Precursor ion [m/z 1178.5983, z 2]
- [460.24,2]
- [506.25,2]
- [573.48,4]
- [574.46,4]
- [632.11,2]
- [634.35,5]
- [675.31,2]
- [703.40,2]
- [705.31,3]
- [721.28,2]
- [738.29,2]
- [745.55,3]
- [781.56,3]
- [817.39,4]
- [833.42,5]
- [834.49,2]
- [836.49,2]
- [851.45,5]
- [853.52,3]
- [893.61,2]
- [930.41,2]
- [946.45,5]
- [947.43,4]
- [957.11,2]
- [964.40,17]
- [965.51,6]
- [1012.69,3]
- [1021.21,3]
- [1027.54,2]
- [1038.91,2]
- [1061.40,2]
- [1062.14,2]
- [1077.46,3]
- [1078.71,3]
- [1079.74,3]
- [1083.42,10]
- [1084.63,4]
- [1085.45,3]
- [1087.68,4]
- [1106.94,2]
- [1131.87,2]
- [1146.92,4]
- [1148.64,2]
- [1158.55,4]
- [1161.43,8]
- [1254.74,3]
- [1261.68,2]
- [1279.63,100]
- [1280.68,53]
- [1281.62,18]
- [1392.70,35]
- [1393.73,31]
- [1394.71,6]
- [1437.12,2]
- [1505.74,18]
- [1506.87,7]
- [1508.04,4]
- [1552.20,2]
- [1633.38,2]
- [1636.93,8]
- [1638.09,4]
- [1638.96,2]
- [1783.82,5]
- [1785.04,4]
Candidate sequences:
1. LAMQEFMILPVGASSFKEAMR | very high
Modifications: none; Theoretical neutral mass: 2355.1789 Da; Mass error: +1.3 ppm; Intensity explained: 69%; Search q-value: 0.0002; Observed mass: 2355.182 Da
Peak annotations:
- [460.24,2] unknown
- [506.25,2] y4
- [573.48,4] unknown
- [574.46,4] unknown
- [632.11,2] unknown
- [634.35,5] y5
- [675.31,2] unknown
- [703.40,2] b6-17
- [705.31,3] unknown
- [721.28,2] unknown
- [738.29,2] unknown
- [745.55,3] unknown
- [781.56,3] y6
- [817.39,4] unknown
- [833.42,5] b7-18
- [834.49,2] unknown
- [836.49,2] unknown
- [851.45,5] unknown
- [853.52,3] unknown
- [893.61,2] unknown
- [930.41,2] unknown
- [946.45,5] b8-18
- [947.43,4] unknown
- [957.11,2] y17^2+
- [964.40,17] b8
- [965.51,6] b8 iso1
- [1012.69,3] unknown
- [1021.21,3] y18^2+
- [1027.54,2] unknown
- [1038.91,2] unknown
- [1061.40,2] unknown
- [1062.14,2] unknown
- [1077.46,3] b9
- [1078.71,3] unknown
- [1079.74,3] unknown
- [1083.42,10] y10
- [1084.63,4] unknown
- [1085.45,3] unknown
- [1087.68,4] unknown
- [1106.94,2] unknown
- [1131.87,2] unknown
- [1146.92,4] unknown
- [1148.64,2] unknown
- [1158.55,4] unknown
- [1161.43,8] unknown
- [1254.74,3] unknown
- [1261.68,2] y12-18
- [1279.63,100] y12
- [1280.68,53] y12 iso1
- [1281.62,18] unknown
- [1392.70,35] y13
- [1393.73,31] y13 iso1
- [1394.71,6] unknown
- [1437.12,2] unknown
- [1505.74,18] y14
- [1506.87,7] y14 iso1
- [1508.04,4] unknown
- [1552.20,2] unknown
- [1633.38,2] unknown
- [1636.93,8] y15
- [1638.09,4] y15 iso1
- [1638.96,2] unknown
- [1783.82,5] y16
- [1785.04,4] unknown

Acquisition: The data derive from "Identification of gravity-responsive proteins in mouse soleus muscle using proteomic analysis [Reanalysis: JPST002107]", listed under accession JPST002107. The sample comes from Mus musculus. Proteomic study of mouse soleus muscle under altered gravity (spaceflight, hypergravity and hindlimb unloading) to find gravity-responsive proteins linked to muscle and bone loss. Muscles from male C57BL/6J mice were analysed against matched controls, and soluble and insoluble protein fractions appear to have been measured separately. The sample: strain: C57BL/6J; material: soleus muscle; treatment: hypergravity. Protease for the digest: trypsin. Which instrument? LTQ Orbitrap Elite. Low-resolution MS/MS; allow 0.5 m/z on fragment masses.